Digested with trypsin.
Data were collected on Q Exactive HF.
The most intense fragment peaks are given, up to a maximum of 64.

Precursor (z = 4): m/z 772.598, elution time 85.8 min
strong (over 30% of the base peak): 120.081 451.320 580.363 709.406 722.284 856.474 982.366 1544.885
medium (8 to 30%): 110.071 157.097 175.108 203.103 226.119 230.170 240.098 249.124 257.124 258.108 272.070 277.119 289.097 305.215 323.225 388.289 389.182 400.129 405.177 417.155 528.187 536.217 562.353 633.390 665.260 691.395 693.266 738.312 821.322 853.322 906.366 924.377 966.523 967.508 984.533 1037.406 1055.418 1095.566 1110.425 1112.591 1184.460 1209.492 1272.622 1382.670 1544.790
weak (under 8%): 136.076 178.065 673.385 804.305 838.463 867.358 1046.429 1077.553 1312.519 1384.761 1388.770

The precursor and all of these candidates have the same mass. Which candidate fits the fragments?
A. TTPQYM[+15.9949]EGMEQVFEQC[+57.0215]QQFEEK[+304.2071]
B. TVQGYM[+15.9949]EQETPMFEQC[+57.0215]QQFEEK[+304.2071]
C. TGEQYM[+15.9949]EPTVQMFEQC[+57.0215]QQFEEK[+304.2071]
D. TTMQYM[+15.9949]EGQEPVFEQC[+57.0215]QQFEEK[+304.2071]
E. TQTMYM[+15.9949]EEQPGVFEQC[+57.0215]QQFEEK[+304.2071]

A. The counts of b and y ions that match are 14 for A, 7 for B, 7 for C, 9 for D and 8 for E.

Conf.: probable, 90%
Runners-up: TTP[+15.9949]QYMEGMEQVFEQC[+57.0215]QQFEEK[+304.2071] [unlikely, 5%]
Peaks accounted for under the best match: 451.320 (y1), 580.363 (y2), 709.406 (y3), 856.474 (y4), 984.533 (y5), 1112.591 (y6), 1272.622 (y7), 203.103 (b2), 738.312 (b6), 867.358 (b7), 924.377 (b8), 1055.418 (b9), 1184.460 (b10), 1312.519 (b11), 562.353 (y2-H2O), 691.395 (y3-H2O), 838.463 (y4-H2O), 966.523 (y5-H2O), 967.508 (y5-NH3), 1095.566 (y6-NH3), 1382.670 (y8-H2O), 906.366 (b8-H2O), 1037.406 (b9-H2O), 175.108 (a2), 226.119 (internal-PQ), 240.098 (internal-EQ-H2O), 249.124 (internal-FE-CO), 257.124 (internal-QQ), 258.108 (internal-EQ), 277.119 (internal-FE), 289.097 (internal-QC[+57.0215]), 389.182 (internal-PQY), 405.177 (internal-FEQ), 417.155 (internal-QC[+57.0215]Q), 536.217 (internal-PQYM[+15.9949]), 665.260 (internal-PQYM[+15.9949]E), 722.284 (internal-PQYM[+15.9949]EG), 120.081 (immonium F), 136.076 (immonium Y), 305.215 (cleaved tag)